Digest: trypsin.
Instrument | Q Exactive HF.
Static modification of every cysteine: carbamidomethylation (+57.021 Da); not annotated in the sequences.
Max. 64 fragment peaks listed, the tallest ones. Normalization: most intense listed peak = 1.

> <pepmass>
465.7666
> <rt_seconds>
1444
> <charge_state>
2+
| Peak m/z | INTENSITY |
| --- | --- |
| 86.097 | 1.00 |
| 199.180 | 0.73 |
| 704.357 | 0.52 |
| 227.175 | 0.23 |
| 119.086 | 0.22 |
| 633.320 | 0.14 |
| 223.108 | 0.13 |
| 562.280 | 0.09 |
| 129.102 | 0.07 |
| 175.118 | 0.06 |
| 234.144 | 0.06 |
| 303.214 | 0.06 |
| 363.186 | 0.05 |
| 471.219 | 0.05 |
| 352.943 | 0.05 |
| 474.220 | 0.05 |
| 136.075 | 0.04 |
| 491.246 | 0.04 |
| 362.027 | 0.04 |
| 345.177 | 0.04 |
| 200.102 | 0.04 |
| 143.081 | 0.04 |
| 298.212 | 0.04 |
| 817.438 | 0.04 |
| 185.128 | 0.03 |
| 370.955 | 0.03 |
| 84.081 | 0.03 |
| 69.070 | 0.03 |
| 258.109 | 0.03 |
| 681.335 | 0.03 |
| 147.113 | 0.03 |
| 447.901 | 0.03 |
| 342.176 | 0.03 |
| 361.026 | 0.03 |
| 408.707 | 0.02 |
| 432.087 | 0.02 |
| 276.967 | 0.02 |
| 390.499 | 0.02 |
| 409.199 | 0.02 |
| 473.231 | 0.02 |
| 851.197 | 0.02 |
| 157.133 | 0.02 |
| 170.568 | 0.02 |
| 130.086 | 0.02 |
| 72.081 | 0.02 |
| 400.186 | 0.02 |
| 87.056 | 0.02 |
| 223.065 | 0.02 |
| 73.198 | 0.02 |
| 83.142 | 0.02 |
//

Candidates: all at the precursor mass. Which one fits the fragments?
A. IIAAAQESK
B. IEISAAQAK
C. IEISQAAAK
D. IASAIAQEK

Best fit: A
Compare the matched b and y ions: 10 for A, 2 for B, 2 for C and 3 for D.

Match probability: 99%
Interpreted peaks:
147.113: y1 +K
234.144: y2 +S
363.186: y3 +E
491.246: y4 +Q
562.280: y5 +A
633.320: y6 +A
704.357: y7 +A
817.438: y8 +I
227.175: b2 +II
298.212: b3 +A
129.102: y1-H2O
130.086: y1-NH3
345.177: y3-H2O
473.231: y4-H2O
474.220: y4-NH3
199.180: a2
143.081: internal AA
157.133: internal IA-CO
185.128: internal IA
200.102: internal AQ
258.109: internal QE
342.176: internal AAAQ
84.081: imm. K-NH3
86.097: imm. L/I